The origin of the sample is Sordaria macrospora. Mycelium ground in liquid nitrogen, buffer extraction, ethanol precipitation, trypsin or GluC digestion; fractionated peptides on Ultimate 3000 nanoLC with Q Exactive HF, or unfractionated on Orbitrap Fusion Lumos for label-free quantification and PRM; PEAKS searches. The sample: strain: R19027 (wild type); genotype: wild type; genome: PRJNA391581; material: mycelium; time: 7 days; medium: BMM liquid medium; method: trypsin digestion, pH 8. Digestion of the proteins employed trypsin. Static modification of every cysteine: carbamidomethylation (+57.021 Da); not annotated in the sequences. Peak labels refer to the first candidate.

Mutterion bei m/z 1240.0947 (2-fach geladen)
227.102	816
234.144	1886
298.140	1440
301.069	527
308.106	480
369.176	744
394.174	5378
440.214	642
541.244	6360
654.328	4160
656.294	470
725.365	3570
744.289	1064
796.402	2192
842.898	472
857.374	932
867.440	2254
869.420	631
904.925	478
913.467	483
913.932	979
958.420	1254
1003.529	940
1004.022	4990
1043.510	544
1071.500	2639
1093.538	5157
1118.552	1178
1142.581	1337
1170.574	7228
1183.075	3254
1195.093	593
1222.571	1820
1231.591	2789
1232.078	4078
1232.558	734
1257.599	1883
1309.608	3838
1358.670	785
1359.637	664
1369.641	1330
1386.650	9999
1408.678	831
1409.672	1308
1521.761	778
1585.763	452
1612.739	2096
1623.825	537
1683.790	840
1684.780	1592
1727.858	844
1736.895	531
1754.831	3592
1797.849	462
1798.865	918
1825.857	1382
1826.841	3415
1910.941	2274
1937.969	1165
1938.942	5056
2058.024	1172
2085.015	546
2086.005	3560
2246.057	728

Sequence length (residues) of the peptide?
The peptide is 22 residues long.

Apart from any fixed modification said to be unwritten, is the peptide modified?
No, there is none to report.

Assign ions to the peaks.
227.102 internal-EP | 234.144 y2 | 298.140 internal-PEA | 308.106 internal-FC | 369.176 internal-PEAA | 394.174 y3 | 440.214 internal-PEAAA | 541.244 y4 | 654.328 y5 | 725.365 y6 | 744.289 b6 | 796.402 y7 | 857.374 b7 | 867.440 y8 | 904.925 b17-NH3 2+ | 958.420 b8 | 1003.529 y18 2+ | 1043.510 b19 2+ | 1071.500 b9 | 1093.538 y10 | 1142.581 a10 | 1170.574 b10 | 1222.571 y11 | 1257.599 b11 | 1309.608 y12 | 1386.650 b12 | 1408.678 y13 | 1409.672 y13 isotope | 1521.761 y14 | 1612.739 b14 | 1683.790 b15 | 1684.780 b15 isotope | 1754.831 b16 | 1825.857 b17 | 1910.941 a18 | 1938.942 b18 | 2058.024 a19 | 2086.005 b19 | 2246.057 b20

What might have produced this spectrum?
1. DENDNRLTLVSEPEAAALFCSK 99%

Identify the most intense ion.
You are looking at b12 at m/z 1386.650, which corresponds to the first 12 residues (DENDNRLTLVSE), charge 1+.

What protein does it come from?
Uncharacterized protein (SMACR_01267, A0A8S9A063), residues 356 to 377.